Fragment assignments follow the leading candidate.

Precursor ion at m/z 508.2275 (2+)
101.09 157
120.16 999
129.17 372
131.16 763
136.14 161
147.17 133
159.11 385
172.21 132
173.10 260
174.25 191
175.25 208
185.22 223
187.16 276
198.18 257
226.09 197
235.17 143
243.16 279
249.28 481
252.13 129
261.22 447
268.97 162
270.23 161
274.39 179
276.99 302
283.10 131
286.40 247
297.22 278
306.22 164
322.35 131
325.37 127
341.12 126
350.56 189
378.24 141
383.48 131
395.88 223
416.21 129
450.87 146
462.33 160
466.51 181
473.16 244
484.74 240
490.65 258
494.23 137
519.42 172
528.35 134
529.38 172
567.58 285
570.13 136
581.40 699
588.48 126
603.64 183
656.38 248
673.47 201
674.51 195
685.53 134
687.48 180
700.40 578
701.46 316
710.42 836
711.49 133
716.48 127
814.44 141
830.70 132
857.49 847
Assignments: 175.25 is y1 +R, 466.51 is y3 +YQ, 581.40 is y4 +D, 710.42 is y5 +E, 857.49 is y6 +F, 159.11 is b2 +SA, 306.22 is b3 +F, 131.16 is a2, 120.16 is immonium F, 136.14 is immonium Y, 711.49 is y5 13C
Top candidate: SAFEDYQR (prob. 98%)
Modified residues: none | Molecular formula: C44H62N12O16 | Calculated mass: 1014.4407 Da | Error: -0.2 ppm | Matched intensity: 33% | Backbone bonds with an ion: 5 of 7 | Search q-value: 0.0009 | Source protein: Lon protease (lon, Q9RSZ5) | Location: 132-139 | Species: Deinococcus radiodurans

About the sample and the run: Protease: trypsin. The peptide ions were fragmented by HCD. Fragment m/z values are accurate only to about 0.5.